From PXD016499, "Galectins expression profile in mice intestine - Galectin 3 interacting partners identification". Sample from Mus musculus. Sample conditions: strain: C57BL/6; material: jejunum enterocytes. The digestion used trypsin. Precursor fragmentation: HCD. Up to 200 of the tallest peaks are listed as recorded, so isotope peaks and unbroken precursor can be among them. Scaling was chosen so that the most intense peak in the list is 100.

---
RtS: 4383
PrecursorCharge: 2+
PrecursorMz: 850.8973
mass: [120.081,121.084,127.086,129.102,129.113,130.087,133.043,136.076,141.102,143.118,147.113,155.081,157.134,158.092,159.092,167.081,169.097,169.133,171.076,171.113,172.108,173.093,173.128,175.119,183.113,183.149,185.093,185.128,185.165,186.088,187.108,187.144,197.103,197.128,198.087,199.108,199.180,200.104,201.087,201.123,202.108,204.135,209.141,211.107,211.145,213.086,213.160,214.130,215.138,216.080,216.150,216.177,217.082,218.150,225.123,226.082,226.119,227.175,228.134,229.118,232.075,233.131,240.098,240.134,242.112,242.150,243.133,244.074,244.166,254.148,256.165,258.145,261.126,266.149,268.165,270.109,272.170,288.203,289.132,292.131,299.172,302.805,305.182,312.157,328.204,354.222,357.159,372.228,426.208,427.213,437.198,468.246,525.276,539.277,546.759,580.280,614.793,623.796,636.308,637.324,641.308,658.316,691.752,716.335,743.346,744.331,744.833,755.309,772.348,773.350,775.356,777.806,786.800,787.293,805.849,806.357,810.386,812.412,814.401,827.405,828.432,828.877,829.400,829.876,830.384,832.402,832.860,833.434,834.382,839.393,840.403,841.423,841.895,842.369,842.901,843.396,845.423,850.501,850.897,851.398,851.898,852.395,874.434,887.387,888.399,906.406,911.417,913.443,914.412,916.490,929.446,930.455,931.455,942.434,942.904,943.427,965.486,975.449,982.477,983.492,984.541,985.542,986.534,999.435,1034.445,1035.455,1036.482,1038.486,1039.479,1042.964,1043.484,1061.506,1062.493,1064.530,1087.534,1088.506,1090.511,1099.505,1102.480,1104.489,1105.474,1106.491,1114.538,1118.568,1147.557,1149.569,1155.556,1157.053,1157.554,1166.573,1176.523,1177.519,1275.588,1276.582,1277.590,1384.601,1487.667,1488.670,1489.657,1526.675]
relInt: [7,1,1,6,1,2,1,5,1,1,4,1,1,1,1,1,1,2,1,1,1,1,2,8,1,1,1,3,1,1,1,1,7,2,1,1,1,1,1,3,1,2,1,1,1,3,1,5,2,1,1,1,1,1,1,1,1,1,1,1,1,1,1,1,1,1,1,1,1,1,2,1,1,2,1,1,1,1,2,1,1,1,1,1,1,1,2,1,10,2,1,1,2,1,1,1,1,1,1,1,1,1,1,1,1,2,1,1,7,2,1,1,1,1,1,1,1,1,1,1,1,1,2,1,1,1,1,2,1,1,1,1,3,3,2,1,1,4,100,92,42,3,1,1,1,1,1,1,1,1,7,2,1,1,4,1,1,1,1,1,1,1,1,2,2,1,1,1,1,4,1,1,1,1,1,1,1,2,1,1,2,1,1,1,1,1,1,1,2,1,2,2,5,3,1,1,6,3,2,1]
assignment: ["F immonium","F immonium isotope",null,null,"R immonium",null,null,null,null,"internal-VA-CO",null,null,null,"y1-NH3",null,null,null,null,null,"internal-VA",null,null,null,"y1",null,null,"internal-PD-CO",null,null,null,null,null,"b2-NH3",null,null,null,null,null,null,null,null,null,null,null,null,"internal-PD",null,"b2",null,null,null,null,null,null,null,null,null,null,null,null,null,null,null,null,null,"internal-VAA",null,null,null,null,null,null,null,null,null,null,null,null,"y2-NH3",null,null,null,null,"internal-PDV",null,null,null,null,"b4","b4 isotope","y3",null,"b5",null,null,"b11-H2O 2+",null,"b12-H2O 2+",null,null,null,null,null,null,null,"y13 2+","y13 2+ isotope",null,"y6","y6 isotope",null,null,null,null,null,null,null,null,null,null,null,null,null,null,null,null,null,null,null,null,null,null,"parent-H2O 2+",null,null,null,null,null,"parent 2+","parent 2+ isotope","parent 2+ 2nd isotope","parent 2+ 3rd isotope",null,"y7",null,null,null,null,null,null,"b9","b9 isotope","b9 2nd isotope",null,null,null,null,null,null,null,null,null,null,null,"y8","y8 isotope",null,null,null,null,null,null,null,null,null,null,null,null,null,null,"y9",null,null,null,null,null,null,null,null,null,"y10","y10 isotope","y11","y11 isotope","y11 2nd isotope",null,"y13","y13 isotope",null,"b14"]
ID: GRPDVAAFDFTSMMR
ID confidence: 99%
Molecular formula: C73H113N21O22S2; Theoretical neutral mass: 1699.7810 Da; Precursor mass error: -0.6 ppm; Explained intensity: 66%; Backbone bonds with an ion: 9 of 14; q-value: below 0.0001; Species: Mus musculus; Residues the ladder does not order: G1-R2, P3-D4, F10-S12